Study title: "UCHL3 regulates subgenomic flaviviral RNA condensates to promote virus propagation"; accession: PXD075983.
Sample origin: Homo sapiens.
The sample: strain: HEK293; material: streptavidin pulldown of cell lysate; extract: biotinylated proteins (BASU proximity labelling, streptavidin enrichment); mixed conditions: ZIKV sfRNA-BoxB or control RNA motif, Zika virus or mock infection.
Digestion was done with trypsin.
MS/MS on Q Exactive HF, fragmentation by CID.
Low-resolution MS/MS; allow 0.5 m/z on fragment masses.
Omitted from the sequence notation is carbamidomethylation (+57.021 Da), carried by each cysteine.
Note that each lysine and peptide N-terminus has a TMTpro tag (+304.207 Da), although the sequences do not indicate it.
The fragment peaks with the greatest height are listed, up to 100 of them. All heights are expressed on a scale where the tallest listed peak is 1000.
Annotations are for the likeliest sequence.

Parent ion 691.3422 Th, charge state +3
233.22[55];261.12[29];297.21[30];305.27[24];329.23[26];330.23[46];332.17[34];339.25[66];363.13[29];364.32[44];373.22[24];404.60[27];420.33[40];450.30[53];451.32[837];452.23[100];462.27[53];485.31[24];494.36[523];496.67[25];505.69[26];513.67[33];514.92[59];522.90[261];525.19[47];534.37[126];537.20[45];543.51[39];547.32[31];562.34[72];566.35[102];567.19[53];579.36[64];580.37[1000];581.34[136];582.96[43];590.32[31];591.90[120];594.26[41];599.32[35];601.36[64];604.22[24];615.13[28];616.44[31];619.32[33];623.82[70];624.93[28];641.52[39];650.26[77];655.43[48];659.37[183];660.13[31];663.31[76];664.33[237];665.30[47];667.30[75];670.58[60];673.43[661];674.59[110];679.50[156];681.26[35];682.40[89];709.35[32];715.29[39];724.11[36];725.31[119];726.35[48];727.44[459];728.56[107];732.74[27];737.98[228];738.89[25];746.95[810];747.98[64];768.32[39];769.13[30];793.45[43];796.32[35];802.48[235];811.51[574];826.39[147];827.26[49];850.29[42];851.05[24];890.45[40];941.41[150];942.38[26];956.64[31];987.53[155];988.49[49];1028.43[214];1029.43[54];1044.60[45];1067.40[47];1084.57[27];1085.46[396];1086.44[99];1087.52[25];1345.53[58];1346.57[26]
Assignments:
  451.32 y_1
  580.37 y_2
  727.44 y_3
  890.45 y_4
  987.53 y_5
  494.36 y_5++
  1044.60 y_6
  522.90 y_6++
  566.35 y_7++
  623.82 y_8++
  420.33 b_1
  725.31 b_4
  826.39 b_5
  941.41 b_6
  1028.43 b_7
  1085.46 b_8
  591.90 b_9++
  1345.53 b_10
  673.43 b_10++
  746.95 b_11++
  811.51 b_12++
  562.34 y_2-H2O
  534.37 b_8-H2O++
  664.33 b_10-H2O++
  737.98 b_11-H2O++
  802.48 b_12-H2O++
  452.23 y_1 13C
  581.34 y_2 13C
  726.35 b_4 13C
  728.56 y_3 13C
  827.26 b_5 13C
  942.38 b_6 13C
  988.49 y_5 13C
  1029.43 b_7 13C
  1086.44 b_8 13C
  1346.57 b_10 13C
Sequence: DM(ox)GTTDSGPYFEK
Reliability: near certain
Other contenders: n/a
Modified residues: oxidation on M2
Molecular formula: C78[13C]14H140N16[15N]4O31S
Backbone bonds with an ion: 10 of 12
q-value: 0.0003